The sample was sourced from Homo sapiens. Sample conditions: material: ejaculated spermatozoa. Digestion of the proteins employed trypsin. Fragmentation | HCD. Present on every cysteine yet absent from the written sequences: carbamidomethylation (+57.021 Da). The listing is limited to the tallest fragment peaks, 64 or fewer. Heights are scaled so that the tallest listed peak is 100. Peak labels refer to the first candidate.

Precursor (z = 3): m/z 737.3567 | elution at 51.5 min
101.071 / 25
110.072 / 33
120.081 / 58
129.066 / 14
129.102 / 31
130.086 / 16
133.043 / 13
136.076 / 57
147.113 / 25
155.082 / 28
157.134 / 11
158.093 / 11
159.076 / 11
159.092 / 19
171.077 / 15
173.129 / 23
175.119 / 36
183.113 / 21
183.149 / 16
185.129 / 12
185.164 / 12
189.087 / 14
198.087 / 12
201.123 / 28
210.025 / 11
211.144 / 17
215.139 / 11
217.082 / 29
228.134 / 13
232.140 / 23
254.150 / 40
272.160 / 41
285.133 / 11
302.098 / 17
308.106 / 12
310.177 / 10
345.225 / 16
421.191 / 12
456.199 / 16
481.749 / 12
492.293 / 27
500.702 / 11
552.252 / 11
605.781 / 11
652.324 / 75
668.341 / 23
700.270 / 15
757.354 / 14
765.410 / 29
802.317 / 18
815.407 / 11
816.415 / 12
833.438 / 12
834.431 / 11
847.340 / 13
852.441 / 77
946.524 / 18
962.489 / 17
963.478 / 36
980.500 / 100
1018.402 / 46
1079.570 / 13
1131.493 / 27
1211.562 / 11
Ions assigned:
m/z 101.071: immonium Q
m/z 110.072: immonium H
m/z 120.081: immonium F
m/z 133.043: immonium C(cam)
m/z 158.093: y1-17
m/z 173.129: internal SI-28
m/z 175.119: y1
m/z 183.113: internal SI-18
m/z 189.087: internal DT-28
m/z 201.123: internal SI
m/z 217.082: internal DT
m/z 228.134: internal NL
m/z 232.140: y2
m/z 285.133: internal HF
m/z 308.106: internal CF
m/z 345.225: y3
m/z 421.191: internal ICF
m/z 456.199: internal HFGN
m/z 481.749: y8-18^2
m/z 492.293: y4
m/z 500.702: b9-18^2
m/z 652.324: y5
m/z 700.270: b6
m/z 765.410: y6
m/z 834.431: y7-18
m/z 847.340: b7
m/z 852.441: y7
m/z 962.489: y8-18
m/z 963.478: y8-17
m/z 980.500: y8
m/z 1018.402: b9
m/z 1079.570: y9
m/z 1131.493: b10
Sequence: (carb)-TDTAMHFGNLVQSICFLGR - secure
Mods: carbamylation on the N-terminus
Theoretical neutral mass: 2209.0408 Da
Error: +3.4 ppm
Explained intensity: 61%
Bond coverage: 12 of 18
Source protein: Inactive serine protease 54 (PRSS54, Q6PEW0)
Location: 135-153
Organism: Homo sapiens